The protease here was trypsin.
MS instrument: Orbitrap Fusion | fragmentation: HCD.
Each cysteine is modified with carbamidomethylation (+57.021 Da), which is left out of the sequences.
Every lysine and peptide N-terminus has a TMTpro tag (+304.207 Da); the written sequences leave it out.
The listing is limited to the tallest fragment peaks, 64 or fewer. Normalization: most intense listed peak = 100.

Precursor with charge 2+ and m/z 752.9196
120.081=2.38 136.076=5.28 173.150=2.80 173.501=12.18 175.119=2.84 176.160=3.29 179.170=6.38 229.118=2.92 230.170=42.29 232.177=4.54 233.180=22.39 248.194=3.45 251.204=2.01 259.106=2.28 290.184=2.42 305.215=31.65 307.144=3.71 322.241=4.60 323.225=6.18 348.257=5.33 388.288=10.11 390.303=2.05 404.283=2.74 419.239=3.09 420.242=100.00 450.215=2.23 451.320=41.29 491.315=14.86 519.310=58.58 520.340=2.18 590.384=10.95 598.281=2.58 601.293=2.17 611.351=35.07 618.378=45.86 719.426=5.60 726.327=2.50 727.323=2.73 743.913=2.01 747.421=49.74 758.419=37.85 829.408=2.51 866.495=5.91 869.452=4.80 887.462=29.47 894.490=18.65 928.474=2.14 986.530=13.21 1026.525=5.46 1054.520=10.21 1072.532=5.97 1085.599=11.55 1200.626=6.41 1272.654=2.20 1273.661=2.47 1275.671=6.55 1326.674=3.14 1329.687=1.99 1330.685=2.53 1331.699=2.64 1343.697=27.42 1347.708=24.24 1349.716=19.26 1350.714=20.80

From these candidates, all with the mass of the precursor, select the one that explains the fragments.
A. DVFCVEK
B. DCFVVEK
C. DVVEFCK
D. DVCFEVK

Answer: C, DVVEFCK.

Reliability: 0.99
Annotated peaks:
451.320: y1
611.351: y2
758.419: y3
887.462: y4
986.530: y5
1085.599: y6
420.242: b1
519.310: b2
618.378: b3
747.421: b4
894.490: b5
1054.520: b6
869.452: y4-H2O
491.315: a2
590.384: a3
719.426: a4
866.495: a5
1026.525: a6
743.913: prec-H2O++
229.118: int VE
120.081: immonium F
305.215: tag ion